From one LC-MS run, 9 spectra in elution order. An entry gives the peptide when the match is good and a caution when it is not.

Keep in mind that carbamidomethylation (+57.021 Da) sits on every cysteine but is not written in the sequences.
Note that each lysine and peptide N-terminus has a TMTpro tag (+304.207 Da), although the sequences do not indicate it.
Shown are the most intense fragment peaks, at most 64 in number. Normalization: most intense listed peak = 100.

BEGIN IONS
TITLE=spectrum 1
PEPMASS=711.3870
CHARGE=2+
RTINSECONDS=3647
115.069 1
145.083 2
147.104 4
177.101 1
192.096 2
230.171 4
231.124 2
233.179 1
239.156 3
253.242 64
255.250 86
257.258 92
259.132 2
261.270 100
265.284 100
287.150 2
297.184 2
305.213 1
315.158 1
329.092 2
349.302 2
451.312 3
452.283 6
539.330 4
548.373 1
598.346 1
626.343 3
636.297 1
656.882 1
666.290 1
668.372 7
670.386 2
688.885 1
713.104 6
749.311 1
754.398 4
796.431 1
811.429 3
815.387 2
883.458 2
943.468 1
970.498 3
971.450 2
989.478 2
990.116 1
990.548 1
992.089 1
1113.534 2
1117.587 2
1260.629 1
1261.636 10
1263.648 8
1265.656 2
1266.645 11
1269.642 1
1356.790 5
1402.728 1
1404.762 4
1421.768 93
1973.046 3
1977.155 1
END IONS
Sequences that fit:
  FSSQGCK (highly likely)
Formula: C49[13C]14H102N12[15N]4O18S; Precursor error: -2.5 ppm; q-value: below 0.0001
Peak assignments:
whole tag: 305.213
y1: 451.312
b1: 452.283
a3: 598.346
b3: 626.343
y3: 668.372
b4: 754.398
y4: 796.431
b5: 811.429
y5: 883.458
y6: 970.498
b6: 971.450
p: 1421.768

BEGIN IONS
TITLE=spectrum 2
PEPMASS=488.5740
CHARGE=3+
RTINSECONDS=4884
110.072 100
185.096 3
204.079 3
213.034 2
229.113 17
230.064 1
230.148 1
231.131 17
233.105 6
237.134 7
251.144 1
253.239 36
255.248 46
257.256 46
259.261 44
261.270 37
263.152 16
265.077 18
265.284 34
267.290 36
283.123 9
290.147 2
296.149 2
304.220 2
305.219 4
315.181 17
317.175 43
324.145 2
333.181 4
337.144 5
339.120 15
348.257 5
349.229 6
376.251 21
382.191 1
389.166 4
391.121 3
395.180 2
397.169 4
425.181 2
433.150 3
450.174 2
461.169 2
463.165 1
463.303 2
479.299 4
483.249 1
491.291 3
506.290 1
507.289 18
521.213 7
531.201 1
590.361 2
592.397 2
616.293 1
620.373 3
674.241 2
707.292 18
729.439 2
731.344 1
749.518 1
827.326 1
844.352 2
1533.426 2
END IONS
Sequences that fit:
  AMLHWACDR (highly likely)
Formula: C57[13C]7H99N17[15N]2O16S2; Precursor error: -9.0 ppm; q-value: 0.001
Peak assignments:
immonium H: 110.072
y2: 290.147
a1: 348.257
b1: 376.251
internal MLH: 382.191
internal HWA: 395.180
y3-NH3: 433.150
y3: 450.174
a2: 479.299
b2: 507.289
y4: 521.213
b3: 620.373
y5: 707.292
y6-NH3: 827.326
y6: 844.352

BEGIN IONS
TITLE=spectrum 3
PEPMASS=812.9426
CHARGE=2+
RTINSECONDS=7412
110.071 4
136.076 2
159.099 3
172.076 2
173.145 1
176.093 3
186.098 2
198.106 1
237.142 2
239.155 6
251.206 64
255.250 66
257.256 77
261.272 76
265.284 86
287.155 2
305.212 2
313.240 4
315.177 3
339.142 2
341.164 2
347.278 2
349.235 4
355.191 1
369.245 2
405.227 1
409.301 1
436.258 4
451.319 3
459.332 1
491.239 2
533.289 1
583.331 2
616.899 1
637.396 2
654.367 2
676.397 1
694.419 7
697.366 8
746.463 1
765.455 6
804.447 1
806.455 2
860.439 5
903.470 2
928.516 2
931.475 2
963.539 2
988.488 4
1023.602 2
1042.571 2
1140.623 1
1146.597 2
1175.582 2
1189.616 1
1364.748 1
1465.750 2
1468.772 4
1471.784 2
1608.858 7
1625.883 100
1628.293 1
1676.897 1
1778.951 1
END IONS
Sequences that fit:
  MFNYAGWK (highly likely)
Formula: C65[13C]14H115N13[15N]4O17S; Precursor error: -1.4 ppm; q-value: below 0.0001
Peak assignments:
immonium Y: 136.076
whole tag: 305.212
b1: 436.258
y1: 451.319
b2: 583.331
y2: 637.396
y3: 694.419
b3: 697.366
y4: 765.455
b4: 860.439
a5: 903.470
y5: 928.516
b5: 931.475
b6: 988.488
y6: 1042.571
y7: 1189.616

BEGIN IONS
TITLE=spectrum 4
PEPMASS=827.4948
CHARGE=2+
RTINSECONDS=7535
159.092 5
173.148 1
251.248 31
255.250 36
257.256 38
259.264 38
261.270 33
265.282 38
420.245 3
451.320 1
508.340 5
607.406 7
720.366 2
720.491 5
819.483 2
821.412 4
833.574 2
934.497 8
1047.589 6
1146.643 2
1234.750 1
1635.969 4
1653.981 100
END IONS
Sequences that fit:
  DWNTLIVGK (highly likely)
Formula: C64[13C]14H126N14[15N]4O20; Precursor error: +0.2 ppm; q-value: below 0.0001
Peak assignments:
immonium W: 159.092
b1: 420.245
y1: 451.320
y2: 508.340
y3: 607.406
b3: 720.366
y4: 720.491
b4: 821.412
y5: 833.574
b5: 934.497
b6: 1047.589
b7: 1146.643
y8: 1234.750
p: 1653.981

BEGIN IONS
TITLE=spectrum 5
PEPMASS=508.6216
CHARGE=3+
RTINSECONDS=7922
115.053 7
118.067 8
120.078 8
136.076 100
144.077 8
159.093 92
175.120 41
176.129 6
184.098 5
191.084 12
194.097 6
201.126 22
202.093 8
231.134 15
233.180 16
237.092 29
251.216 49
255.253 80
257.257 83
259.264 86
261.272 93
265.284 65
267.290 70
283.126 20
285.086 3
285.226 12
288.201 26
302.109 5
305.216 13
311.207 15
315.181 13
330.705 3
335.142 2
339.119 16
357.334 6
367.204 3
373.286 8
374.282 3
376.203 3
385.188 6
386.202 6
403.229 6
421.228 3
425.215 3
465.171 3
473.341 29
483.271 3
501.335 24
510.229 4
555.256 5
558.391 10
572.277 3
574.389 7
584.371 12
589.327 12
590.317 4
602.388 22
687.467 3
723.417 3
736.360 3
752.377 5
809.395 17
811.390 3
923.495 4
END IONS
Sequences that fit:
  PVTLGYWDIR (almost certain)
Formula: C66[13C]7H111N15[15N]2O18; Precursor error: -2.5 ppm; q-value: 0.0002
Peak assignments:
immonium Y: 136.076
immonium W: 159.093
y1: 175.120
y2: 288.201
whole tag: 305.216
y3-NH3: 386.202
y3: 403.229
a2: 473.341
b2: 501.335
y4-NH3: 572.277
a3: 574.389
b3-H2O: 584.371
b3: 602.388
y5: 752.377
y6: 809.395

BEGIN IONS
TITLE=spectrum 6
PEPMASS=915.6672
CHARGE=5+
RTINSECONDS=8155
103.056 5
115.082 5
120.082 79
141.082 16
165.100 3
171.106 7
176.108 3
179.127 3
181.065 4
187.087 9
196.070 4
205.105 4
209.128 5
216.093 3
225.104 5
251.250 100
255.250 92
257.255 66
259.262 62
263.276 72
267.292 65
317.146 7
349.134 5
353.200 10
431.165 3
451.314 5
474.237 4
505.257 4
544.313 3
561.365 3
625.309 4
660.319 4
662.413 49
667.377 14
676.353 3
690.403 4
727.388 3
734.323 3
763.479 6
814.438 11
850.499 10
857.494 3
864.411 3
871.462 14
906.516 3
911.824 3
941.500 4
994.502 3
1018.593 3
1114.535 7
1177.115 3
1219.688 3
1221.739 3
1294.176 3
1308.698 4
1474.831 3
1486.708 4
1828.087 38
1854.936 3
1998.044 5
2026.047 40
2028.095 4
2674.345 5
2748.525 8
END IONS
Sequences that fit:
  TFGGFGSSSFGEQKPAGTFSSGGGSVASQGFGFSTPNK (about even)
Peak assignments:
immonium F: 120.082
y1: 451.314
internal PAGTF: 474.237
y3: 662.413
b4: 667.377
b5: 814.438
y5: 850.499
b6: 871.462
b9-H2O: 1114.535
a14: 1998.044
b14: 2026.047

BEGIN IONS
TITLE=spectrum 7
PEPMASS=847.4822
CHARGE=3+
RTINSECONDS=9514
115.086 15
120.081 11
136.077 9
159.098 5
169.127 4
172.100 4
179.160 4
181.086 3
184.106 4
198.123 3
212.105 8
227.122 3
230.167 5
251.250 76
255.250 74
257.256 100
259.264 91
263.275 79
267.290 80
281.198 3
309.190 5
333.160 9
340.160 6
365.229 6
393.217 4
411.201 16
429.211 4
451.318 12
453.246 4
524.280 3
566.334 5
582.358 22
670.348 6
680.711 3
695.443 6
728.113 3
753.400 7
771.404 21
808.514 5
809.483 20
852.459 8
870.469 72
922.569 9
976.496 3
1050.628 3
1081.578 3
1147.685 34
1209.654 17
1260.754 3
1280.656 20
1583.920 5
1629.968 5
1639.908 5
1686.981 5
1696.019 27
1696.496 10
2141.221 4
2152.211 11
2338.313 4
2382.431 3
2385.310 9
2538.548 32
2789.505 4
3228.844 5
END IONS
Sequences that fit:
  MSFTVPNQALPQLNIMK (almost certain)
Formula: C102[13C]14H192N24[15N]4O30S2; Precursor error: +3.8 ppm; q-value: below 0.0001
Peak assignments:
immonium F: 120.081
internal PNQ: 340.160
y1: 451.318
internal PQLN: 453.246
internal PNQAL: 524.280
y2: 582.358
b3: 670.348
y3: 695.443
b4-H2O: 753.400
b4: 771.404
y4: 809.483
b5-H2O: 852.459
b5: 870.469
y5: 922.569
y6: 1050.628
b7: 1081.578
y7: 1147.685
y8: 1260.754
b9: 1280.656

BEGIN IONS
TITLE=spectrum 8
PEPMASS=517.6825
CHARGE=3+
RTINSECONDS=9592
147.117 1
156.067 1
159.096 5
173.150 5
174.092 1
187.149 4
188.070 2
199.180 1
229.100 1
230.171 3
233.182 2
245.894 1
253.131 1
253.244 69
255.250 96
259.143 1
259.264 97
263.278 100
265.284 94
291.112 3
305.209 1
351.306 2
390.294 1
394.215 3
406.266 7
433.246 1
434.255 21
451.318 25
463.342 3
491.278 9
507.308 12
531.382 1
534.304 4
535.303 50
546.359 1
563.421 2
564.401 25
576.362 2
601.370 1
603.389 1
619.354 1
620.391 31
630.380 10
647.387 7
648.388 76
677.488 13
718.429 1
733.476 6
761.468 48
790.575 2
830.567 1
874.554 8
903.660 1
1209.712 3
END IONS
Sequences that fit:
  ETLLLLLK (more likely than not)
  ETLILLLK (less likely)
Peak assignments, taking the likeliest candidate:
a1: 406.266
b1: 434.255
y1: 451.318
a2: 507.308
b2: 535.303
y2: 564.401
a3: 620.391
b3-H2O: 630.380
b3: 648.388
y3: 677.488
a4: 733.476
b4: 761.468
y4: 790.575
b5: 874.554
y5: 903.660

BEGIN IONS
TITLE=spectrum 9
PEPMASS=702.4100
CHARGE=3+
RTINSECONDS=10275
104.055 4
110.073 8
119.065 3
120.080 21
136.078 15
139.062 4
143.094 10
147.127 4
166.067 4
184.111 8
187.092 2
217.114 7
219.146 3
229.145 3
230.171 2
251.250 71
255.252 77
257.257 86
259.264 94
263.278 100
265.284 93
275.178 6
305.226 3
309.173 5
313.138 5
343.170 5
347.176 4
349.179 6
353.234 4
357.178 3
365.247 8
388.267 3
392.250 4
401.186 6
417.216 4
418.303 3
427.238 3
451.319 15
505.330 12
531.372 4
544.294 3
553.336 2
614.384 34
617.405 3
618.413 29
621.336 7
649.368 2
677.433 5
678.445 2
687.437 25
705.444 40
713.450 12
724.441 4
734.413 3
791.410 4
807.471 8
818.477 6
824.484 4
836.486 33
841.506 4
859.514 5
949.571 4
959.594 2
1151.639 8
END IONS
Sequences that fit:
  SLLSMLSDLQVYK (almost certain)
Formula: C83[13C]14H163N17[15N]4O27S; Precursor error: -0.8 ppm; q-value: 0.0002
Peak assignments:
immonium Y: 136.078
internal DLQ: 357.178
b1: 392.250
y1: 451.319
b2: 505.330
y2: 614.384
b3: 618.413
b4-H2O: 687.437
b4: 705.444
y3: 713.450
b5-H2O: 818.477
y4-NH3: 824.484
b5: 836.486
y4: 841.506
b6: 949.571
b8: 1151.639

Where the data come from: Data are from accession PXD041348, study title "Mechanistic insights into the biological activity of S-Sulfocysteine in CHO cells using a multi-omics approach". The origin of the sample is Cricetulus griseus. Conditions of this sample: run type: fraction series; strain: CHO-K1 GS; material: cells; extract: tryptic peptides, high pH reversed-phase fraction; fraction: fraction 4. Protein digestion was performed with trypsin. The instrument in this experiment was timsTOF Pro.